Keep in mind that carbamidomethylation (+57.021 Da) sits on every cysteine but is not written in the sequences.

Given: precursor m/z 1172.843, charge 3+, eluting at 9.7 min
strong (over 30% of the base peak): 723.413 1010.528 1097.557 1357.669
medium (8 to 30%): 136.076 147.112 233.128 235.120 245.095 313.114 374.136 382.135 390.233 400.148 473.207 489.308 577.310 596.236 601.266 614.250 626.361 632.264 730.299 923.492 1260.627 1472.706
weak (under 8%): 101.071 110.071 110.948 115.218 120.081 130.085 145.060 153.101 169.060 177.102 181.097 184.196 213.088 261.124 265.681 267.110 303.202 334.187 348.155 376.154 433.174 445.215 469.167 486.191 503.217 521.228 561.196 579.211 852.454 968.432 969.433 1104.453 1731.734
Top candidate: QGSGSSQPM[Oxidation]EVQEGYGFGSDDPYSSAEPHVSGVK
ID confidence: probable, 90%
Mods: oxidation on M9; Matched intensity: 82%; Backbone bonds with an ion: 16 of 33; Measured neutral mass: 3515.507 Da; Order not fixed by the main ion series: Q1-Q7, P8-V11, Q12-Y15, G16-D20, G32-V33
Peak annotations: a1 at 101.07, imm(H) at 110.07, imm(F) at 120.08, y1-NH3 at 130.09, imm(Y) at 136.08, GS internal at 145.06, y1 at 147.11, b2-NH3 at 169.06, DP internal at 213.09, PY-CO internal at 233.13, PH internal at 235.12, PM[Oxidation] internal at 245.10, PY internal at 261.12, y3 at 303.20, b4-NH3 at 313.11, PHV internal at 334.19, PYS internal at 348.16, PM[Oxidation]E internal at 374.14, M[Oxidation]EV internal at 376.15, y4 at 390.23, b5-NH3 at 400.15, PM[Oxidation]EV internal at 473.21, b6-H2O at 486.19, y5 at 489.31, PHVSGV internal at 577.31, PM[Oxidation]EVQ internal at 601.27, b7-H2O at 614.25, y6 at 626.36, b7 at 632.26, y7 at 723.41, y8 at 852.45, y9 at 923.49, y19 2+ at 968.43, y10 at 1010.53, y11 at 1097.56, b11 at 1104.45, y12 at 1260.63, y13 at 1357.67, y14 at 1472.71

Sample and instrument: The peptides result from digestion with trypsin. For these measurements the instrument was Orbitrap Fusion Lumos.